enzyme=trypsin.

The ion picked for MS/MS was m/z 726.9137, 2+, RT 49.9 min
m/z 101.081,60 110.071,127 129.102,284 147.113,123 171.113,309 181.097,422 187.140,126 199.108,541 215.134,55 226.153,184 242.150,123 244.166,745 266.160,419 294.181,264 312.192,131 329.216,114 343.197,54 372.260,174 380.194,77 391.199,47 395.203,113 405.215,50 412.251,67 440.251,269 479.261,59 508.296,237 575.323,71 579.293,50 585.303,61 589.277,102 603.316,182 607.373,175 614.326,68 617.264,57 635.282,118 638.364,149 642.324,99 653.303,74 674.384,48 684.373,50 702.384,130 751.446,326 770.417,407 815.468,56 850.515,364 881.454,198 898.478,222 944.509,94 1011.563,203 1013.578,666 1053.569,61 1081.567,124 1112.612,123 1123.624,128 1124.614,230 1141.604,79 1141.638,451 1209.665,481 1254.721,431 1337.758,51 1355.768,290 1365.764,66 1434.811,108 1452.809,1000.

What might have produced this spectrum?
PTIQYVLEHKPK
Reliability: very strong, 99%

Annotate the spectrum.
147.113  y1
244.166  y2
372.260  y3
638.364  y5
751.446  y6
850.515  y7
1013.578  y8
1141.638  y9
1254.721  y10
1355.768  y11
199.108  b2
312.192  b3
440.251  b4
603.316  b5
702.384  b6
815.468  b7
944.509  b8
1081.567  b9
1209.665  b10
129.102  y1-H2O
1123.624  y9-H2O
1124.614  y9-NH3
1337.758  y11-H2O
181.097  b2-H2O
294.181  b3-H2O
585.303  b5-H2O
684.373  b6-H2O
171.113  a2
575.323  a5
674.384  a6
1053.569  a9
242.150  internal IQ
266.160  internal HK
343.197  internal TIQ
380.194  internal LEH
391.199  internal QYV
395.203  internal EHK
405.215  internal IQY
479.261  internal VLEH
110.071  imm. H

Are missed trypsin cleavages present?
It has none.

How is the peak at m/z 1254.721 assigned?
The ion observed at m/z 1254.721 is y10. It represents the last 10 residues (IQYVLEHKPK), charge 1+.

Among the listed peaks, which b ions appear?
b2, b3, b4, b5, b6, b7, b8, b9 and b10.